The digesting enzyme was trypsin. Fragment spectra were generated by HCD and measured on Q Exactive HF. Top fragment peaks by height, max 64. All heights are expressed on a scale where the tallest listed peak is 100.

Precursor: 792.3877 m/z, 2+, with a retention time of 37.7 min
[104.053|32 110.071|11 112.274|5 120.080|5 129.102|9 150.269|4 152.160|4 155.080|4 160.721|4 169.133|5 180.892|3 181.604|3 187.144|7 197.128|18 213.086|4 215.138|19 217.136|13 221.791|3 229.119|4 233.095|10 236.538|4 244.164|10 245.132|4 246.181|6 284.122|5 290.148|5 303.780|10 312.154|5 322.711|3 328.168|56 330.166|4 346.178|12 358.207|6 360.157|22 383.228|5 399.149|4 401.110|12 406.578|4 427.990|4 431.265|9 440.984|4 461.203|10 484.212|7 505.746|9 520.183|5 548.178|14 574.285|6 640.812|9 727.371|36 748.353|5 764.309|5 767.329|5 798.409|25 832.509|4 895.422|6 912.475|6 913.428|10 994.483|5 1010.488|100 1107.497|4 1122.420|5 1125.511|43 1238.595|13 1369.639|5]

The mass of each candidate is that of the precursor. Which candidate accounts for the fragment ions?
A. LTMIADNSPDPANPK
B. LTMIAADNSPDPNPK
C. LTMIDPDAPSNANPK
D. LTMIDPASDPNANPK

C

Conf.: high
Annotation: M immonium at 104.053, y1-H2O at 129.102, a2 at 187.144, b2-H2O at 197.128, int(DP) at 213.086, b2 at 215.138, int(MI-CO) at 217.136, int(ID) at 229.119, int(TM) at 233.095, y2 at 244.164, int(MI) at 245.132, int(PDA) at 284.122, b3-H2O at 328.168, b3 at 346.178, y3 at 358.207, int(MID) at 360.157, int(DPDA) at 399.149, int(TMID) at 461.203, int(PSNAN) at 484.212, y10(2+) at 505.746, b5 at 574.285, y7 at 727.371, y8 at 798.409, y9-H2O at 895.422, y9 at 913.428, y10 at 1010.488, y11-H2O at 1107.497, y11 at 1125.511, y12 at 1238.595, y13 at 1369.639